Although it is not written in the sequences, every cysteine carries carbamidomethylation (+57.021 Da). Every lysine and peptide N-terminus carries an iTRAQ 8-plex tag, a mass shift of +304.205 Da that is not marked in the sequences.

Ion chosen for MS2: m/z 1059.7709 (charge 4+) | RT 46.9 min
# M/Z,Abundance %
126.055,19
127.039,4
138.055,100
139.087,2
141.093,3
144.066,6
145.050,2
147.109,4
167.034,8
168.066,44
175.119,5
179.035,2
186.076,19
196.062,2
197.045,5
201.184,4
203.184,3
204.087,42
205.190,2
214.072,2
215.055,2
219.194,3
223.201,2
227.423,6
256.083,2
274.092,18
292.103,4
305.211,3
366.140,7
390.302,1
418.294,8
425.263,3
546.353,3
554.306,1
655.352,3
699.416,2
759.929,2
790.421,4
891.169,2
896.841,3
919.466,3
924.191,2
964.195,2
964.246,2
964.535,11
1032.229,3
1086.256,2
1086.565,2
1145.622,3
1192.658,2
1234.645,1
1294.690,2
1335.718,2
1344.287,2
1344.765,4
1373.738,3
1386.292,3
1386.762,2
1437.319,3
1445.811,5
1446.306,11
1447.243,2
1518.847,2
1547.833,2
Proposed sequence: no reliable match
Measured neutral mass: 4235.054 Da

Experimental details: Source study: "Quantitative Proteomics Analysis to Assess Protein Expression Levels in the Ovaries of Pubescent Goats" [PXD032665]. Sample origin: Capra hircus. Experimental condition: strain: Anhui white goat; material: ovary; itraq mix: prepubertal and pubertal ovaries. For digestion, trypsin was used. MS instrument: Q Exactive HF.